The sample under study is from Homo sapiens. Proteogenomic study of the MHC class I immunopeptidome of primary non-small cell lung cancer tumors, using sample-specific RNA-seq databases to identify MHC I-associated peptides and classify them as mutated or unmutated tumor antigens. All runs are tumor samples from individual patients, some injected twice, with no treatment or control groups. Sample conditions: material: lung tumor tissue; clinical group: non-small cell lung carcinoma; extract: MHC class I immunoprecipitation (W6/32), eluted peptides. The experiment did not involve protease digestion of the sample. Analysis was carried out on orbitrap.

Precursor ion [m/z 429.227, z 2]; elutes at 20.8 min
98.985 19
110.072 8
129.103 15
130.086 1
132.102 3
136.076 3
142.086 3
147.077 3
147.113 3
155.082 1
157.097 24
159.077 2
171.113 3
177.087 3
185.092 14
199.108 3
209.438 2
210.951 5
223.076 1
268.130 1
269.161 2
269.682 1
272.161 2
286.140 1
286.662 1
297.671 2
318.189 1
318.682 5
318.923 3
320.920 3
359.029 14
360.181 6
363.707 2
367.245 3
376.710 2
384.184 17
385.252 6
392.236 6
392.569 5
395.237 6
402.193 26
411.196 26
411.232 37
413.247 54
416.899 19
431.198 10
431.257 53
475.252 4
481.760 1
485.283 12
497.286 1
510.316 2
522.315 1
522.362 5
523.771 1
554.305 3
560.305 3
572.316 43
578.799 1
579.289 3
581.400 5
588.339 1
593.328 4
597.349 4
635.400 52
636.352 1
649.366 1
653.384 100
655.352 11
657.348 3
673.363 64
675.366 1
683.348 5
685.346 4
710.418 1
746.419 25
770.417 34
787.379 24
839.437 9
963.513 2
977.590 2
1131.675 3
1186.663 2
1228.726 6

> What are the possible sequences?
SPTSGRPGV (very high)

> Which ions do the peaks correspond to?
157.097 a2 | 185.092 b2 | 268.130 b3-H2O | 272.161 y3 | 286.140 b3 | 286.662 y6^2+ | 376.710 y8-H2O^2+ | 411.232 y4-NH3 | 485.283 y5 | 554.305 y6-H2O | 572.316 y6 | 655.352 y7-H2O | 673.363 y7 | 683.348 b7 | 770.417 y8

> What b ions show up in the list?
b2, b3 and b7.